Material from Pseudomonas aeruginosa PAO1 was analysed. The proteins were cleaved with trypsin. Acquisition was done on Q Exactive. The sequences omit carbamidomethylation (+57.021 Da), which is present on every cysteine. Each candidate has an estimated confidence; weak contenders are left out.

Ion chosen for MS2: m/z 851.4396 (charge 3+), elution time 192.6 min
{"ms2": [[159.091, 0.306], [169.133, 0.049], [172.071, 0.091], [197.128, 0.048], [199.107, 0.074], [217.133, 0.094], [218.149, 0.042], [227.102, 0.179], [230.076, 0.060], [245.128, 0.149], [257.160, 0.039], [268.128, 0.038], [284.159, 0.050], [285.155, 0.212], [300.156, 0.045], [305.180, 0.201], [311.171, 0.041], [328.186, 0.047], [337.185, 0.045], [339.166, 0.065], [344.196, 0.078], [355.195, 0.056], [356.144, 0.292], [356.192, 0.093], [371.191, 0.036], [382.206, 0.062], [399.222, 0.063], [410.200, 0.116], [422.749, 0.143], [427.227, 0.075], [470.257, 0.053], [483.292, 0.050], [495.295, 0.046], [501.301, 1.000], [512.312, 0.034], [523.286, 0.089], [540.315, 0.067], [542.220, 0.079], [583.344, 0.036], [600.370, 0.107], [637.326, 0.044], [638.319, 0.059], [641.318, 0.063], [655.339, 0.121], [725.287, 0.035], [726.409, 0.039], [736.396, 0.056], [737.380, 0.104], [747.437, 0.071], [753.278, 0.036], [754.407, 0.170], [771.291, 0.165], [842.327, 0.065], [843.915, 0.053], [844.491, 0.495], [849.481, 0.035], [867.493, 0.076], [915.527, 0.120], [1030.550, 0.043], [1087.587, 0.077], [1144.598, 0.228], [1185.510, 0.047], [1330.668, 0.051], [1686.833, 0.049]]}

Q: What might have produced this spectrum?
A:
  NGLAALDVIPEEWGGDAPFVPVSAK [0.99]

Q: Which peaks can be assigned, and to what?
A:
159.091	imm W
169.133	VP-CO internal
172.071	b2
197.128	VP internal
199.107	PE-CO internal
217.133	PF-CO internal
218.149	y2
227.102	PE internal
230.076	GGD internal
245.128	PF internal
257.160	a3
268.128	b3-NH3
284.159	PVS internal
285.155	b3
300.156	ALD internal
305.180	y3
328.186	LDV internal
339.166	b4-NH3
344.196	PFV internal
355.195	PVSA internal
356.144	PEE internal
356.192	b4
371.191	AALD internal
399.222	ALDV internal
410.200	b5-NH3
422.749	y8 2+
427.227	b5
483.292	y5-H2O
501.301	y5
523.286	b6-NH3
540.315	b6
542.220	PEEW internal
583.344	y6-NH3
600.370	y6
637.326	b7-H2O
638.319	b7-NH3
655.339	b7
726.409	a8
736.396	b8-H2O
737.380	b8-NH3
747.437	y7
754.407	b8
844.491	y8
849.481	b9-H2O
867.493	b9
915.527	y9
1030.550	y10
1144.598	y12
1330.668	y13

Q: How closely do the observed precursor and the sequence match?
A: Against the calculated m/z of 851.4392, the error is +0.4 ppm.

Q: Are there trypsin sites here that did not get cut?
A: There are none.

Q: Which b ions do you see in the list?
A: b2, b3, b4, b5, b6, b7, b8 and b9.

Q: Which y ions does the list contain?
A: y2, y3, y5, y6, y7, y8, y9, y10, y12 and y13.